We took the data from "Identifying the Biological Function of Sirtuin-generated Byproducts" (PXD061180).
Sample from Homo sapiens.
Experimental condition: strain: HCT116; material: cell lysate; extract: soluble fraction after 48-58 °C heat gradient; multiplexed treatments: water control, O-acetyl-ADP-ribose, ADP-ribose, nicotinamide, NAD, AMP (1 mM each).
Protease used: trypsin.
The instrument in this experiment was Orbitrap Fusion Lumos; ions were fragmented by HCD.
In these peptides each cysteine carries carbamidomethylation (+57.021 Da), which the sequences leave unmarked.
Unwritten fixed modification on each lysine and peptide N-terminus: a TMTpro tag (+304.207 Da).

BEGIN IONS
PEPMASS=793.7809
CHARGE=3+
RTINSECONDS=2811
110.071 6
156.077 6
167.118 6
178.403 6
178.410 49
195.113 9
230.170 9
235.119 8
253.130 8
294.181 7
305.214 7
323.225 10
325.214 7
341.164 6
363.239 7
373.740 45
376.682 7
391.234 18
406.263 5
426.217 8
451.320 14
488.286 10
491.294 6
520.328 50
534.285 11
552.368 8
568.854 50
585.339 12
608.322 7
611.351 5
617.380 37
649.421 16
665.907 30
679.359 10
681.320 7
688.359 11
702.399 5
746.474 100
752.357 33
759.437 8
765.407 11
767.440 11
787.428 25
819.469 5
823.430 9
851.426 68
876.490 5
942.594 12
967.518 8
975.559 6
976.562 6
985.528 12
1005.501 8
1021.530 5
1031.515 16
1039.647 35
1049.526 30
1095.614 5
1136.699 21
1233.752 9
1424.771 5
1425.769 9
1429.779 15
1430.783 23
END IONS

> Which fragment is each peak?
451.32 y1 | 552.37 y2 | 649.42 y3 | 325.21 y3 2+ | 746.47 y4 | 373.74 y4 2+ | 942.59 y6 | 1039.65 y7 | 520.33 y7 2+ | 1136.70 y8 | 568.85 y8 2+ | 1233.75 y9 | 617.38 y9 2+ | 665.91 y10 2+ | 534.29 b2 | 681.32 b3 | 752.36 b4 | 851.43 b5 | 1049.53 b7 | 688.36 b4-CH4SO | 787.43 b5-CH4SO | 985.53 b7-CH4SO | 1031.52 b7-H2O | 823.43 a5 | 1021.53 a7 | 167.12 PP-CO internal | 195.11 PP internal | 294.18 PPV internal | 391.23 PPPV internal | 488.29 PPPPV internal | 585.34 PPPPPV internal | 305.21 tag ion

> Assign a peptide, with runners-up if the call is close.
NDM[Oxidation]AVPTPPPPPVPPTK
Estimated confidence: 99%

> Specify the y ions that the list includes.
y1, y2, y3, y4, y6, y7, y8, y9 and y10.

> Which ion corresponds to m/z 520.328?
That's y7 2+ at m/z 520.328, in other words the last 7 residues (PPVPPTK), charge 2+.

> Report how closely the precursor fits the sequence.
That is an error of +1.8 ppm, since the calculated m/z is 793.7794.